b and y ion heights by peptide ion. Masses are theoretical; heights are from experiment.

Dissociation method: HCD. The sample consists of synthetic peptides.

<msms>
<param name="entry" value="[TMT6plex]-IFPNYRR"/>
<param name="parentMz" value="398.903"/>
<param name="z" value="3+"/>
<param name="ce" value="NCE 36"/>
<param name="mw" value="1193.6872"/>
<productMz>166.114 175.119 247.645 304.667 331.220 343.254 353.193 426.727 490.323 510.795 608.326 701.418 705.379 852.448 864.482</productMz>
<i>0.02 0.68 0.07 0.01 0.02 1.00 0.33 0.35 0.74 0.04 0.04 0.06 0.13 0.05 0.02</i>
<annotation>"y2(2+)" "y1" "y3(2+)" "y4(2+)" "y2" "b1" "y5(2+)" "y6(2+)" "b2" "b6(2+)" "y4" "b4" "y5" "y6" "b5"</annotation>
</msms>

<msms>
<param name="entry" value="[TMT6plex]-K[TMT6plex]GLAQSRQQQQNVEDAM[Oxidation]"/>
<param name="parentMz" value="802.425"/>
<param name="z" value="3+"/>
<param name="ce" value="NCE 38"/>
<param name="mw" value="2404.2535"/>
<productMz>166.053 237.090 294.218 322.728 352.117 379.270 414.789 478.818 481.160 522.334 587.428 644.450 664.414 728.443 757.534 792.473 828.571 856.502 913.523 956.629 963.058 1027.579 1085.092 1120.611</productMz>
<i>1.00 0.43 0.02 0.03 0.07 0.09 0.07 0.07 0.01 0.03 0.09 0.03 0.05 0.12 0.03 0.16 0.02 0.17 0.50 0.02 0.09 0.10 0.28 0.02</i>
<annotation>"y1" "y2" "b1(2+)" "b2(2+)" "y3" "b3(2+)" "b4(2+)" "b5(2+)" "y4" "b6(2+)" "b1" "b2" "b8(2+)" "b9(2+)" "b3" "b10(2+)" "b4" "b11(2+)" "b12(2+)" "b5" "b13(2+)" "b14(2+)" "b15(2+)" "b16(2+)"</annotation>
</msms>

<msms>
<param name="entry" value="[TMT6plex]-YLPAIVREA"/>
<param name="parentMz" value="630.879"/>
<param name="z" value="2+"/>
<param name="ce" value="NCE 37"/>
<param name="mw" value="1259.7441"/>
<productMz>219.098 375.199 378.224 393.234 474.267 506.318 521.834 586.355 587.351 603.370 658.388 674.407 755.441 787.492 868.525 886.560</productMz>
<i>0.03 0.09 0.03 1.00 0.05 0.64 0.28 0.07 0.05 0.03 0.03 0.40 0.47 0.26 0.17 0.06</i>
<annotation>"y2" "y3" "y7(2+)" "b1" "y4" "b2" "b7(2+)" "b8(2+)" "y5" "b3" "y6" "b4" "y7" "b5" "y8" "b6"</annotation>
</msms>

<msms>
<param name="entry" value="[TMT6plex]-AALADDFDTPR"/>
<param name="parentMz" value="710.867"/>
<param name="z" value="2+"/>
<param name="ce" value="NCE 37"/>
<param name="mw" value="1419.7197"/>
<productMz>175.119 272.172 301.207 372.244 373.219 485.328 488.246 556.366 635.315 671.393 750.342 786.419 865.369 933.488 936.406 1048.515 1049.490 1120.527 1149.562</productMz>
<i>0.41 0.41 0.53 0.65 1.00 0.47 0.04 0.25 0.56 0.44 0.35 0.69 0.06 0.07 0.10 0.45 0.27 0.12 0.05</i>
<annotation>"y1" "y2" "b1" "b2" "y3" "b3" "y4" "b4" "y5" "b5" "y6" "b6" "y7" "b7" "y8" "b8" "y9" "y10" "b9"</annotation>
</msms>

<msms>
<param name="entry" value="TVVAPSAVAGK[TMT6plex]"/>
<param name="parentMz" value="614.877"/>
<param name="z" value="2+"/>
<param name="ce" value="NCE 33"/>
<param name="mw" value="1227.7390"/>
<productMz>201.123 300.192 371.229 376.276 429.766 433.297 465.285 504.334 603.403 674.440 761.472 858.525 929.562 1028.630</productMz>
<i>0.54 0.43 0.09 0.10 0.30 0.42 0.08 0.64 0.29 0.14 0.20 1.00 0.16 0.07</i>
<annotation>"b2" "b3" "b4" "y1" "y7(2+)" "y2" "y8(2+)" "y3" "y4" "y5" "y6" "y7" "y8" "y9"</annotation>
</msms>

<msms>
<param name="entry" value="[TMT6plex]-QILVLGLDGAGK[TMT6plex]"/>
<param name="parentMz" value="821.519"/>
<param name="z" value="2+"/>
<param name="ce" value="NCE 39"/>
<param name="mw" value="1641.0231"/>
<productMz>358.229 376.276 433.297 471.313 504.334 561.356 584.397 676.383 683.465 789.467 796.549 846.488 853.571 959.572 966.655 1058.641 1081.682 1138.703 1171.725 1209.740 1284.809</productMz>
<i>1.00 0.16 0.26 0.64 0.07 0.62 0.66 0.14 0.40 0.05 0.14 0.25 0.08 0.20 0.02 0.10 0.07 0.01 0.07 0.01 0.04</i>
<annotation>"b1" "y1" "y2" "b2" "y3" "y4" "b3" "y5" "b4" "y6" "b5" "y7" "b6" "y8" "b7" "y9" "b8" "b9" "y10" "b10" "y11"</annotation>
</msms>

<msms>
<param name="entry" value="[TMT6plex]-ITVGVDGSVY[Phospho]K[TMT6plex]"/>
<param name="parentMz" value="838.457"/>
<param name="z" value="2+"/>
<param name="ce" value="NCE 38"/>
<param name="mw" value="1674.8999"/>
<productMz>343.254 376.276 444.302 543.370 600.392 619.305 699.460 718.374 805.406 814.487 862.427 871.509 958.541 977.454 1057.609 1076.523 1133.544 1232.613 1333.660</productMz>
<i>1.00 0.80 0.94 0.43 0.49 0.37 0.22 0.11 0.11 0.62 0.65 0.06 0.10 0.19 0.07 0.04 0.23 0.06 0.10</i>
<annotation>"b1" "y1" "b2" "b3" "b4" "y2" "b5" "y3" "y4" "b6" "y5" "b7" "b8" "y6" "b9" "y7" "y8" "y9" "y10"</annotation>
</msms>

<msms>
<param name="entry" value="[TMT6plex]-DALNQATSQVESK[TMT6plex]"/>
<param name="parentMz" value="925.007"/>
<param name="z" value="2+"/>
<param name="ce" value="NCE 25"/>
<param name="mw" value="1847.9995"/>
<productMz>345.197 463.308 529.318 842.457 906.509 1007.557</productMz>
<i>1.00 1.00 1.00 1.00 1.00 1.00</i>
<annotation>"b1" "y2" "b3" "b6" "y6" "y7"</annotation>
</msms>

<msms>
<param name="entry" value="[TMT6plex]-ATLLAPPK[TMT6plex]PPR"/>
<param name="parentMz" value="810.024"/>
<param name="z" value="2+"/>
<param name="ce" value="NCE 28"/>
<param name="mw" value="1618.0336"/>
<productMz>175.119 301.207 369.224 402.255 460.798 496.316 515.339 625.915 628.423 659.924 699.460 796.513 823.535 920.588 991.625 1104.709 1217.793 1250.824 1318.841</productMz>
<i>0.02 0.15 0.11 0.13 0.06 0.03 0.27 0.04 0.45 0.02 0.92 0.02 0.05 1.00 0.30 0.17 0.06 0.06 0.12</i>
<annotation>"y1" "b1" "y3" "b2" "y6(2+)" "y7(2+)" "b3" "b8(2+)" "b4" "y10(2+)" "b5" "b6" "y5" "y6" "y7" "y8" "y9" "b8" "y10"</annotation>
</msms>

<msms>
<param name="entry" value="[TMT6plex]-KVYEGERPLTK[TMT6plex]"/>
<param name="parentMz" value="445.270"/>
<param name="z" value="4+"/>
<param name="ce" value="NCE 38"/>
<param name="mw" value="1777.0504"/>
<productMz>229.170 376.276 422.284 441.249 457.334 477.323 515.316 579.838 590.407 620.397 661.369 687.460</productMz>
<i>0.09 0.36 0.14 0.04 1.00 0.32 0.93 0.69 0.11 0.07 0.23 0.50</i>
<annotation>"b2(2+)" "y1" "y5(2+)" "y9(3+)" "b2" "y2" "y7(2+)" "y8(2+)" "y3" "b3" "y9(2+)" "y4"</annotation>
</msms>